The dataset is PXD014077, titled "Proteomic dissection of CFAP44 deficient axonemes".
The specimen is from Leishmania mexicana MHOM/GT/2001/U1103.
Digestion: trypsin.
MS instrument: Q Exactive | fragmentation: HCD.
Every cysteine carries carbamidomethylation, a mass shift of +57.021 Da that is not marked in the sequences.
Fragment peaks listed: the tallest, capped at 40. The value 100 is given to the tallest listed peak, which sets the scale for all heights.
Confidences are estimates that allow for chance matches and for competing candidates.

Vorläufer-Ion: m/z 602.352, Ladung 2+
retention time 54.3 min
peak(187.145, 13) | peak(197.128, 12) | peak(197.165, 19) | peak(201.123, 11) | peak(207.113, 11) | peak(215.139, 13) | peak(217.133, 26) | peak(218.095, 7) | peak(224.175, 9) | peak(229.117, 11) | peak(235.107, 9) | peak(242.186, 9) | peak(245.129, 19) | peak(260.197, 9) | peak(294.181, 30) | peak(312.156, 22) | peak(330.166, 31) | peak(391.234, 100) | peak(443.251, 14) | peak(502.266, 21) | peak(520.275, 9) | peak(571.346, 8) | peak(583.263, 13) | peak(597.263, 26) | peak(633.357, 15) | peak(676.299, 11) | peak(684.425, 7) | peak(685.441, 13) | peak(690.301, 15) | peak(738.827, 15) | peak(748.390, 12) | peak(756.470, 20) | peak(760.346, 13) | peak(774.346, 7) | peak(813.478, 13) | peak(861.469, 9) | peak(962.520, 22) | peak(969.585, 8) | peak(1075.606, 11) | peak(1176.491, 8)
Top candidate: KLTLDIEPFK
Confidence: 99%
Modified residues: none
Monoisotopic mass: 1202.6911 Da
Share of listed intensity explained: 69%
Backbone bonds with an ion: 8 of 9
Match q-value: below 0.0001
Protein: Eukaryotic peptide chain release factor subunit 1 (LMXM_27_1710, E9AZ73)
Neutral mass: 1202.689 Da
Order not fixed by the main ion series: F9-K10
Annotated peaks: 294.181 y2, 391.234 y3, 520.275 y4, 633.357 y5, 748.390 y6, 861.469 y7, 962.520 y8, 1075.606 y9, 242.186 b2, 571.346 b5, 684.425 b6, 813.478 b7, 502.266 y4-H2O, 224.175 b2-H2O, 187.145 internal LT-CO, 197.128 internal LT-H2O, 201.123 internal LD-CO, 215.139 internal LT, 217.133 internal PF-CO, 229.117 internal LD, 245.129 internal PF, 312.156 internal TLD-H2O, 330.166 internal TLD, 443.251 internal LTLD